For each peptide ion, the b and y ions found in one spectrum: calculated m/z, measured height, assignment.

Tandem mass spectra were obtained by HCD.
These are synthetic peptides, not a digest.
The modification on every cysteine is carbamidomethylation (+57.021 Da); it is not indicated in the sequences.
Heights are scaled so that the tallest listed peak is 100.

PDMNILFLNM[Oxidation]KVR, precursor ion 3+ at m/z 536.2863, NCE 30
175.119 26 y1
213.087 74 b2
274.187 14 y2
275.163 7 y4^2
332.184 15 y5^2
344.127 19 b3
388.726 33 y6^2
402.282 21 y3
458.170 60 b4
462.260 37 y7^2
518.802 38 y8^2
549.318 21 y4
571.254 100 b5
575.344 22 y9^2
632.366 32 y10^2
663.361 84 y5
684.339 45 b6
697.886 57 y11^2
755.399 78 y12^2
776.445 67 y6
831.407 24 b7
923.513 87 y7
1036.597 43 y8
1149.681 6 y9

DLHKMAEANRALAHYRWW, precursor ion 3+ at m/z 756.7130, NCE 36
205.097 17 y1
229.118 9 b2
366.177 45 b3
625.313 10 b5
722.373 18 y11^2
786.895 8 y12^2
822.413 38 y13^2
847.400 6 y5
887.933 100 y14^2
918.437 10 y6
951.981 99 y15^2
1020.510 12 y16^2
1031.521 7 y7

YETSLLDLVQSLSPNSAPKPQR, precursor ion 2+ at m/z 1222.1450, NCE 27
175.119 17 y1
400.230 54 y3
625.378 59 y5
811.455 29 y15^2
822.388 32 b7
868.968 24 y16^2
925.510 19 y17^2
935.472 23 b8
994.543 89 y9
1025.568 14 y19^2
1034.540 24 b9
1076.092 39 y20^2
1081.575 100 y10
1162.599 24 b10
1194.659 17 y11
1281.691 91 y12
1409.750 88 y13
1508.818 44 y14
1621.902 38 y15
1736.929 19 y16